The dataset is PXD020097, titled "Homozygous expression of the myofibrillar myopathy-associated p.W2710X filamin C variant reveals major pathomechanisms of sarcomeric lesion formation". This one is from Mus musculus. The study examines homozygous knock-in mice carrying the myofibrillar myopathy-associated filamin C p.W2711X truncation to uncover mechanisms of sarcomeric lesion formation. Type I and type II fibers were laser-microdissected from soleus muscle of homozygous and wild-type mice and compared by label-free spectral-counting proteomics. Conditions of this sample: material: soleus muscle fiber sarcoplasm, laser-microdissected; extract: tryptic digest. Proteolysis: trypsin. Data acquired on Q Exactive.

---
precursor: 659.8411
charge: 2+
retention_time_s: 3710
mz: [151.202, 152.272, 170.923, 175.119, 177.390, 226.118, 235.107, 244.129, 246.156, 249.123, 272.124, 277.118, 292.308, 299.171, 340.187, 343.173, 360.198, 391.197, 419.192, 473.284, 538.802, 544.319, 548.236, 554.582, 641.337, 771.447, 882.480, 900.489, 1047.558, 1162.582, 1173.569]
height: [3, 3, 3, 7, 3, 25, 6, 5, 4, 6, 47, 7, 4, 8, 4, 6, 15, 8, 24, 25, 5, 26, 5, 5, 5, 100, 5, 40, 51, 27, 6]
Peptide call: K[Formyl]DFELNALNAR - 85% / [Formyl]-KDFELNALNAR - 5%
Precursor error: -0.1 ppm; Matched intensity: 86%; Precursor neutral mass: 1317.668 Da; Residues the ladder does not order: L5-N6
Explained peaks, assuming the first:
y1 175.119
a2 244.129
y2 246.156
internal FE-28 249.123
b2 272.124
internal FE 277.118
internal LNA 299.171
y3-17 343.173
y3 360.198
a3 391.197
b3 419.192
y4 473.284
y5 544.319
b4 548.236
y6-17 641.337
y7 771.447
y8-18 882.480
y8 900.489
y9 1047.558
y10 1162.582